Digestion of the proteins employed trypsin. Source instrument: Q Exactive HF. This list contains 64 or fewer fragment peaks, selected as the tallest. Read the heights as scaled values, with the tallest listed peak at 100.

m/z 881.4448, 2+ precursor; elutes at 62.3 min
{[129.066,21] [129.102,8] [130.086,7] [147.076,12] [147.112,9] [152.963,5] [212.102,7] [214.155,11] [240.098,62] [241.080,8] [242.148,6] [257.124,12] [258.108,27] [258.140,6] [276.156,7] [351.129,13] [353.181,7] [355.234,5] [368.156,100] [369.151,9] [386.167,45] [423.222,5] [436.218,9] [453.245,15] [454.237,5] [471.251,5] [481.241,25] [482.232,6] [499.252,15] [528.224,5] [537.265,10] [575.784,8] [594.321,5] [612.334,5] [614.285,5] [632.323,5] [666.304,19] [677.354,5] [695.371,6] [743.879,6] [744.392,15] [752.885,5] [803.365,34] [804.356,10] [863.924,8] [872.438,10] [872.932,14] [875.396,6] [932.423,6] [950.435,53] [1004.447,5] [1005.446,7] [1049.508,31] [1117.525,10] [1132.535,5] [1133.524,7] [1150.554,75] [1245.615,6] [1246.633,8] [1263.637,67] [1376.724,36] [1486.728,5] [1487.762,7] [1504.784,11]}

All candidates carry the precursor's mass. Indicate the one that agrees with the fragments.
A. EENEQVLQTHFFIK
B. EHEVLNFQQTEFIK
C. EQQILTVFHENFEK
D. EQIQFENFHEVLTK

C fits best.

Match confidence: 99%
Fragment annotation: 368.156 is b3-H2O, 1150.554 is y9, 1263.637 is y10, 240.098 is b2-H2O, 950.435 is y7, 386.167 is b3, 1376.724 is y11, 803.365 is y6, 1049.508 is y8, 258.108 is b2, 481.241 is b4-H2O, 666.304 is y5, 744.392 is y12-NH3++, 499.252 is b4, 872.932 is prec-NH3++, 257.124 is internal-QQ, 1504.784 is y12, 537.265 is y4, 872.438 is prec-H2O++, 147.112 is y1, 241.080 is b2-NH3, 575.784 is y9++, 129.102 is y1-H2O, 130.086 is y1-NH3, 1133.524 is y9-NH3, 276.156 is y2, 1487.762 is y12-NH3, 743.879 is b12++, 1245.615 is y10-H2O, 695.371 is b6-H2O, 482.232 is b4-NH3, 258.140 is y2-H2O, 932.423 is y7-H2O, 528.224 is internal-FHEN, 612.334 is b5, 594.321 is b5-H2O, 752.885 is y12++, 1486.728 is b12, 423.222 is y3, 1132.535 is y9-H2O, 632.323 is y10++, 355.234 is internal-QIL